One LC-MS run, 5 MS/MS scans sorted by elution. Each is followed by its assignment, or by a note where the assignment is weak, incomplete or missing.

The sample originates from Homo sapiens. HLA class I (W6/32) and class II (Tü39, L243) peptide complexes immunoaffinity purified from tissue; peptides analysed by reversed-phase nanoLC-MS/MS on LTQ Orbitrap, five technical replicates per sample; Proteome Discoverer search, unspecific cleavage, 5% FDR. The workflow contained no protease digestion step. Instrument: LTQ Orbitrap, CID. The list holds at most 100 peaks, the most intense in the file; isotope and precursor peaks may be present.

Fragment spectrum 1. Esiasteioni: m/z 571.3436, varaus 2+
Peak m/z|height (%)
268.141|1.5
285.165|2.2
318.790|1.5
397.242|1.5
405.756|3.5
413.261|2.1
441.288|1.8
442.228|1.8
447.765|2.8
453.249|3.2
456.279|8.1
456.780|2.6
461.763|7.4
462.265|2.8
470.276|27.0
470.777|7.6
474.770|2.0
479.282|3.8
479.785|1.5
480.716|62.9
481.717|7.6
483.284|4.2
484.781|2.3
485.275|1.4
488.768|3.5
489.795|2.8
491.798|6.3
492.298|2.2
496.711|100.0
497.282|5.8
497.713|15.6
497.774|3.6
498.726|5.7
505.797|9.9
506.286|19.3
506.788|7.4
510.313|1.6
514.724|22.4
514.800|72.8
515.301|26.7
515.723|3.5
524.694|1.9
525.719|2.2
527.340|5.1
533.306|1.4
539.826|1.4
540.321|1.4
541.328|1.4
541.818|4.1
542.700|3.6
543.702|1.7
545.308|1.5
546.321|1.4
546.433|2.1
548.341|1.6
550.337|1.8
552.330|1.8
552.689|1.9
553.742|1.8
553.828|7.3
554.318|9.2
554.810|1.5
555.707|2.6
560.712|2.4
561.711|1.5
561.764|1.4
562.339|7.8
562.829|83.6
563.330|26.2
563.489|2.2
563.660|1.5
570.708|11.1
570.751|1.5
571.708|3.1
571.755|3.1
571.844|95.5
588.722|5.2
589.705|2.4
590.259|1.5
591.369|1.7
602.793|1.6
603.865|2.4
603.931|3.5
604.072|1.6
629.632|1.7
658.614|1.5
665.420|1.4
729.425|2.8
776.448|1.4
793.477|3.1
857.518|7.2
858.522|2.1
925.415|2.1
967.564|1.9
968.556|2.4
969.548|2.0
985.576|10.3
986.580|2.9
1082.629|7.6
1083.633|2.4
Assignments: 268.141: b2-NH3; 285.165: b2; 397.242: b6-NH3++; 405.756: b6++; 413.261: b3; 442.228: y4-H2O; 461.763: b7-NH3++; 462.265: b7-NH3++ isotope; 470.276: b7++; 470.777: b7++ isotope; 484.781: y8-NH3++; 497.282: b8-NH3++; 505.797: b8++; 552.330: b4-NH3; 562.339: precursor-H2O++; 562.829: precursor-NH3++; 563.330: precursor-NH3++ isotope; 665.420: b5-NH3; 729.425: y6; 793.477: b6-NH3; 857.518: y7; 858.522: y7 isotope; 967.564: y8-H2O; 968.556: y8-NH3; 985.576: y8; 986.580: y8 isotope
Assignment: RQKRLQEAL
Conf.: 90%

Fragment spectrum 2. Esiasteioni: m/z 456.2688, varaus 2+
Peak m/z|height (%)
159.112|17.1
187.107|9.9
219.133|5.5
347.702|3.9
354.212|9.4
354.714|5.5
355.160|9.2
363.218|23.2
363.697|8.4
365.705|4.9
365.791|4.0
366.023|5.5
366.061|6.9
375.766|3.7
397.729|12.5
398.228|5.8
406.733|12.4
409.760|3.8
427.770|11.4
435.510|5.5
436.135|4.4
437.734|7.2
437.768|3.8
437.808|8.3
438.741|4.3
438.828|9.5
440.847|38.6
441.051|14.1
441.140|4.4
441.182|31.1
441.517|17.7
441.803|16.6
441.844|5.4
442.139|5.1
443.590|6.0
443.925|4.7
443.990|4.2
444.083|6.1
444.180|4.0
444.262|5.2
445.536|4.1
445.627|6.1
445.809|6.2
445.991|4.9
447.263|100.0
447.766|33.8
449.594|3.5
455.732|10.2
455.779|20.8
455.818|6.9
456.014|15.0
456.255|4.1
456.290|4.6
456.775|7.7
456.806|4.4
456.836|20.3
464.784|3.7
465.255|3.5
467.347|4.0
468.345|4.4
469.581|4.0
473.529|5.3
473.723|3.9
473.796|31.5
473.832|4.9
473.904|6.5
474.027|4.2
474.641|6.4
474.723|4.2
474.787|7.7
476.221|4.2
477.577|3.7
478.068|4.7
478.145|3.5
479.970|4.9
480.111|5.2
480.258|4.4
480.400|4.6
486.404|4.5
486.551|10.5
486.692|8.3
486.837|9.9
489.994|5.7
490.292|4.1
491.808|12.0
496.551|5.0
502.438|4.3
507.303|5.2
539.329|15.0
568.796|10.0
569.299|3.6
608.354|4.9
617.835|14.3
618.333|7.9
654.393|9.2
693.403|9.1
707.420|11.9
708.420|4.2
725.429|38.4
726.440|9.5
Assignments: no assignments
Assignment: no reliable match

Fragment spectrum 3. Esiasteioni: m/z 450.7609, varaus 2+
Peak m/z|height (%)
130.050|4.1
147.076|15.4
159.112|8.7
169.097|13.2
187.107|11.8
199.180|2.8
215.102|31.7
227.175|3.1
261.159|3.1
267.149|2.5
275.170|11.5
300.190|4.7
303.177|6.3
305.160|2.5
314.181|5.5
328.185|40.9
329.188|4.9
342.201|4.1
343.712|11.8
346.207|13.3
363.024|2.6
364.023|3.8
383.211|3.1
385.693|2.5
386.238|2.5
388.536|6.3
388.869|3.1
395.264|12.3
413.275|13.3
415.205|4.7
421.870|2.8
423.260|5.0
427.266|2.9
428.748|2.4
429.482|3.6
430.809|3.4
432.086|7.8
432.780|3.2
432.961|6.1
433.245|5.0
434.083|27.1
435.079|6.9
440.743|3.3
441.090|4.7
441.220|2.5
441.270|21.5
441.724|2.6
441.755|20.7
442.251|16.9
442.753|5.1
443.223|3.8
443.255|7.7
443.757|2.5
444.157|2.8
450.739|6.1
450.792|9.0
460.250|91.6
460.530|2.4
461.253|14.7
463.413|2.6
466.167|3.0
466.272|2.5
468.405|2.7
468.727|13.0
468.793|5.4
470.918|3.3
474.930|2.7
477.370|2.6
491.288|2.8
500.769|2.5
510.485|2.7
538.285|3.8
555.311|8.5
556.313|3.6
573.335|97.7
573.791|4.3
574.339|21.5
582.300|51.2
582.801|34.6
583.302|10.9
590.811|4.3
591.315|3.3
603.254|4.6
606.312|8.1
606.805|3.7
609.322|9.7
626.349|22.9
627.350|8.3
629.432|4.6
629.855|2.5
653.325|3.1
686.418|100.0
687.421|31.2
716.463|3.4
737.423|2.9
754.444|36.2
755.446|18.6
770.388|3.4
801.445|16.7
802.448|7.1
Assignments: 130.050: y1-NH3; 147.076: y1; 187.107: a2; 199.180: int. II-CO; 215.102: b2; 227.175: int. II; 275.170: y2; 300.190: a3; 314.181: int. NAK; 328.185: b3; 329.188: b3 isotope; 342.201: int. DII; 343.712: y6++; 346.207: y3; 413.275: a4; 423.260: b4-H2O; 427.266: int. INAK; 441.270: b4; 441.755: precursor-H2O++; 443.223: y4-NH3; 460.250: y4; 461.253: y4 isotope; 538.285: b5-NH3; 555.311: b5; 556.313: b5 isotope; 573.335: y5; 574.339: y5 isotope; 609.322: b6-NH3; 626.349: b6; 627.350: b6 isotope; 686.418: y6; 687.421: y6 isotope; 737.423: b7-NH3; 754.444: b7; 755.446: b7 isotope; 801.445: y7; 802.448: y7 isotope
Assignment: VDIINAKQ
Conf.: 95%

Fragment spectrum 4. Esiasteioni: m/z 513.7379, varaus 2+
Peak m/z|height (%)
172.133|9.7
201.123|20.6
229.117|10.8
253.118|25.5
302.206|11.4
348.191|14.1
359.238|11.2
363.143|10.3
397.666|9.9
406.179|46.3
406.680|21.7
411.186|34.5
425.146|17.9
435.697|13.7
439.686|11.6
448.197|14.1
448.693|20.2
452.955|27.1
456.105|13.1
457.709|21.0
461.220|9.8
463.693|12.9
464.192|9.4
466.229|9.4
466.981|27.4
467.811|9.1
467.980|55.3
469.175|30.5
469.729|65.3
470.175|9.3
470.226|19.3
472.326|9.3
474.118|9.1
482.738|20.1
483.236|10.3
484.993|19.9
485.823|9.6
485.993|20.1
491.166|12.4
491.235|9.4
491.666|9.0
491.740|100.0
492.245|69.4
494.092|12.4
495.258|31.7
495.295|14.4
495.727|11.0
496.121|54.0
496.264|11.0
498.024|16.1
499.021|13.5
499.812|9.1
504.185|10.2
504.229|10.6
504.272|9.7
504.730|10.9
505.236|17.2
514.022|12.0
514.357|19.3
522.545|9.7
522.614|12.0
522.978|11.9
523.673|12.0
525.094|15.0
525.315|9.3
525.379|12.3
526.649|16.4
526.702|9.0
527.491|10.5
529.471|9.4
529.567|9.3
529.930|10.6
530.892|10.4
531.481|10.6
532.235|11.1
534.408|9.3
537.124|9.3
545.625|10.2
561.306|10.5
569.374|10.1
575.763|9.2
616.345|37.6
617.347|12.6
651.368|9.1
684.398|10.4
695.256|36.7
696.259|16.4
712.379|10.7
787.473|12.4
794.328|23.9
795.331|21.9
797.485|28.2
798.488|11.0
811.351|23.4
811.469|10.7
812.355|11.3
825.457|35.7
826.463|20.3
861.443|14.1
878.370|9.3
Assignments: no assignments
Assignment: unassigned

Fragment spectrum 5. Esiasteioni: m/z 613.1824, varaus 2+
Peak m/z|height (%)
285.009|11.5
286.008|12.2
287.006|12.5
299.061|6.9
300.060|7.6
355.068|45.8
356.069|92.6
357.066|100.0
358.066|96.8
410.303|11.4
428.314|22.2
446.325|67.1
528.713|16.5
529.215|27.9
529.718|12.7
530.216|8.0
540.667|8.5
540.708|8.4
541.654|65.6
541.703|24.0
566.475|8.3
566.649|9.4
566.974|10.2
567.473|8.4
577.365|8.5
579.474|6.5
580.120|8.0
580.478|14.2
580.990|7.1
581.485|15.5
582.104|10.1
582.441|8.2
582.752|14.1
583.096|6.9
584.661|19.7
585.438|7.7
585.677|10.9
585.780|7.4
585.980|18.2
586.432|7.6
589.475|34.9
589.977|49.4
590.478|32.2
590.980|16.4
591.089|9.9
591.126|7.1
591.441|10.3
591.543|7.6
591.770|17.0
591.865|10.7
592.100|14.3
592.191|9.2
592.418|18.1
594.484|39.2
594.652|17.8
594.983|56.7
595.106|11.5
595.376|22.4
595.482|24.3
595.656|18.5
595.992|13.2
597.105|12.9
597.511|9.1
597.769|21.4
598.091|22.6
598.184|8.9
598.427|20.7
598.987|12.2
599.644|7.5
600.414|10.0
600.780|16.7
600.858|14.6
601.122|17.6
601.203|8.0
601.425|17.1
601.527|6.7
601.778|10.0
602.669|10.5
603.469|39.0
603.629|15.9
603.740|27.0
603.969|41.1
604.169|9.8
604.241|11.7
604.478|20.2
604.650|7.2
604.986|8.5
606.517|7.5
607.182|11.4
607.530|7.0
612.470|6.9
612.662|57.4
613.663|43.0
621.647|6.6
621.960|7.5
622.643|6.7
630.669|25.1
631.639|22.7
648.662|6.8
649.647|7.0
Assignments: no assignments
Assignment: no reliable match